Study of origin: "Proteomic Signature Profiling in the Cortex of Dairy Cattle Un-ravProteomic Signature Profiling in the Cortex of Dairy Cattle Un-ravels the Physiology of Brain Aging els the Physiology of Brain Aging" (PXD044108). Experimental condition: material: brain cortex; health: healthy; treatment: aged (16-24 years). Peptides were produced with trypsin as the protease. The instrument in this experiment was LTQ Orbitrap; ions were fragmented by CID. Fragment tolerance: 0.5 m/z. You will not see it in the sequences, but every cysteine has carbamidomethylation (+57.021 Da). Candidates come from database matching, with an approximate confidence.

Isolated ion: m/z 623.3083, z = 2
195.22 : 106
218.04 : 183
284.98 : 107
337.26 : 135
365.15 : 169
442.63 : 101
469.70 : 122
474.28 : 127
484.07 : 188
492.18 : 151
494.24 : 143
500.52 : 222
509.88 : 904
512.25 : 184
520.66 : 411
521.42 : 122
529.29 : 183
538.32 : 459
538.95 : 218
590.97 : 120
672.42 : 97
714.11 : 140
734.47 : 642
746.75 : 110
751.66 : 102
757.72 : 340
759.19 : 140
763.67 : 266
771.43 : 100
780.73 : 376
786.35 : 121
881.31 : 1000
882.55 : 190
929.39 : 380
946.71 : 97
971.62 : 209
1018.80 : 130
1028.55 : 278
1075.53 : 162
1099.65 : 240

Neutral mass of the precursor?
In daltons, 1244.602, from (m/z − 1.00728) × 2.

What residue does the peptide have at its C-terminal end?
That is lysine (K).

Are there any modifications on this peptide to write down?
Nope.

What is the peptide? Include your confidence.
GIGHFCQEVAK
P(correct): 99%

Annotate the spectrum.
218.04	y2
734.47	y6
881.31	y7
509.88	y8²⁺
1075.53	y9
538.32	y9²⁺
365.15	b4
512.25	b5
672.42	b6
929.39	b8
1028.55	b9
1099.65	b10
494.24	b5-H2O
337.26	a4